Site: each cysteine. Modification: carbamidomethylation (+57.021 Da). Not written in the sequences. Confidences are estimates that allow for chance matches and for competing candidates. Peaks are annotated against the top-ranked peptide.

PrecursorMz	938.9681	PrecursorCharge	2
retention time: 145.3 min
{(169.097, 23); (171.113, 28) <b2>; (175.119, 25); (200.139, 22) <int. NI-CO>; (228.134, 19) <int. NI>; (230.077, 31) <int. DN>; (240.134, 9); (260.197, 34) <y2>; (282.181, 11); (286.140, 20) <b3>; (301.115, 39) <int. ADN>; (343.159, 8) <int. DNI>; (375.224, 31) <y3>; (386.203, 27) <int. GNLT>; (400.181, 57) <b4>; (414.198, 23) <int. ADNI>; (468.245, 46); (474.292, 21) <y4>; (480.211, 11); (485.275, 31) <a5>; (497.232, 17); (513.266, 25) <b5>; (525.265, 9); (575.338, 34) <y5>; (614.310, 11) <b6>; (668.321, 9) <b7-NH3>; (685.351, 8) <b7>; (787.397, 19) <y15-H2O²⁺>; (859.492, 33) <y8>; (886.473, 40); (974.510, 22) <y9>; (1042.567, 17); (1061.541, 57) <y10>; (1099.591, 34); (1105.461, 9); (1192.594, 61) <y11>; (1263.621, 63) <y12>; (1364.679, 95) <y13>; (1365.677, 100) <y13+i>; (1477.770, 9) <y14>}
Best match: VADNITAMSDGNLTVDLK
Confidence in the match: 99%
Modifications: none
Elemental formula: C78H133N21O30S
Calculated mass: 1875.9248 Da
Error: -1.7 ppm
Intensity explained: 79%
Backbone bonds with an ion: 13 of 17
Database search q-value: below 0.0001
Protein: Bacterial extracellular solute-binding protein, family 7 (SPO2573, Q5LQB9)
Location: 55-72
Residues whose order the peaks leave open: V1-A2, G11-L13, L17-K18

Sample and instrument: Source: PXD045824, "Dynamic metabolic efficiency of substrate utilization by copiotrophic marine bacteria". The study covers Alteromonas macleodii and Ruegeria pomeroyi DSS-3. Sample details: strain: DSS-3; material: cells; medium: acetate. enzyme=trypsin. Instrument: Orbitrap Fusion.